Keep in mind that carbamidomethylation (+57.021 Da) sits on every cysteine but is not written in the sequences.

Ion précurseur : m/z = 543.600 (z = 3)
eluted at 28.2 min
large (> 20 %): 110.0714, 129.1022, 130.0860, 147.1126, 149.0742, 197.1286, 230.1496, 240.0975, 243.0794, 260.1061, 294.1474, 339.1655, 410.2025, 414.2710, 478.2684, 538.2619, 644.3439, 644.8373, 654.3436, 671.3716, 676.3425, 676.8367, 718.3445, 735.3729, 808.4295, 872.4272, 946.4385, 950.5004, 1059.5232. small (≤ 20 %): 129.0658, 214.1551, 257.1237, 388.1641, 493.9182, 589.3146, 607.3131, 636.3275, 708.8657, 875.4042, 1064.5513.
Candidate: MQQLNAAHQEALM[Oxidation]K - 99%
Mods: oxidation on M13
Intensity explained: 58%
Protein match: Kinetochore protein Nuf2 (NUF2, Q9BZD4)
Observed mass: 1627.778 Da
Peak assignments:
260.1061 → b2
243.0794 → b2-NH3
129.1022 → y1-H2O
294.1474 → y2
808.4295 → y7-CH4SO
230.1496 → y2-CH4SO
676.8367 → y12-NH3++
147.1126 → y1
110.0714 → imm H
872.4272 → y7
130.0860 → y1-NH3
671.3716 → y6-CH4SO
735.3729 → y6
414.2710 → y4-CH4SO
478.2684 → y4
950.5004 → y9-CH4SO
676.3425 → y12-H2O++
718.3445 → y6-NH3
388.1641 → b3
1064.5513 → y10-CH4SO
607.3131 → y5
257.1237 → int(NAA)

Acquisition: Taxon: Homo sapiens. Digestion enzyme: trypsin. Precursor fragmentation: HCD.